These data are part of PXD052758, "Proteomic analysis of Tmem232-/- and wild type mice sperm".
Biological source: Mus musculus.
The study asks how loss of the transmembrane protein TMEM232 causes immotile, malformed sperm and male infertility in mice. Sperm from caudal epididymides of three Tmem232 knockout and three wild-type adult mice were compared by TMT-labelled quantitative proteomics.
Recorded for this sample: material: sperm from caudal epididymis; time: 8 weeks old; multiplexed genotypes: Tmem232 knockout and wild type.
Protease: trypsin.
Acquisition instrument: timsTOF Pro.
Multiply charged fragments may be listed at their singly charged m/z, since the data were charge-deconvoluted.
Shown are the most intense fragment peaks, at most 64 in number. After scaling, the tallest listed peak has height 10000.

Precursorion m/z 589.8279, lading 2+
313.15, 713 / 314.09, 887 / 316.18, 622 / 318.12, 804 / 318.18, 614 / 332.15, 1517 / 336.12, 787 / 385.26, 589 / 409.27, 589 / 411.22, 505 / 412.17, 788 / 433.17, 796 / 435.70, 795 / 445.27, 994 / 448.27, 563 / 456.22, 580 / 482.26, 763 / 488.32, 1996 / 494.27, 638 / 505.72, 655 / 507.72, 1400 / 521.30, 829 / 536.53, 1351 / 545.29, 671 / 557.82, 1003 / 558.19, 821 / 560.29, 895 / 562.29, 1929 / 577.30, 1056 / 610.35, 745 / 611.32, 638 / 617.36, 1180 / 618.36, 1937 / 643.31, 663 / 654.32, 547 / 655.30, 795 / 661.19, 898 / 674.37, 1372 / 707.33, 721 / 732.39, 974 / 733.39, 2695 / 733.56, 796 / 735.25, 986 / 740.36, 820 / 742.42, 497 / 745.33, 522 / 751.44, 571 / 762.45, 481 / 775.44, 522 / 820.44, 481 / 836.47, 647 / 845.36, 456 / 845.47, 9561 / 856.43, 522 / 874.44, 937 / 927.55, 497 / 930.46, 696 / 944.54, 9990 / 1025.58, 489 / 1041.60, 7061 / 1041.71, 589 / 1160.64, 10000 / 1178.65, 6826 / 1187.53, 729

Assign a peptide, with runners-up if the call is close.
1. HPVLDESLIR, probability 99%

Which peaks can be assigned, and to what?
b3-H2O	316.18
y4	488.32
y9 2+	521.30
b5	562.29
y5	617.36
y6	732.39
y7	845.47
y8	944.54
y9	1041.60
prec	1178.65

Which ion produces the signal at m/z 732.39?
The ion y6 accounts for m/z 732.39: the last 6 residues (DESLIR), charge 1+.

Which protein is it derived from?
SUN domain-containing protein 1 (Sun1, Q9D666), residues 133 to 142.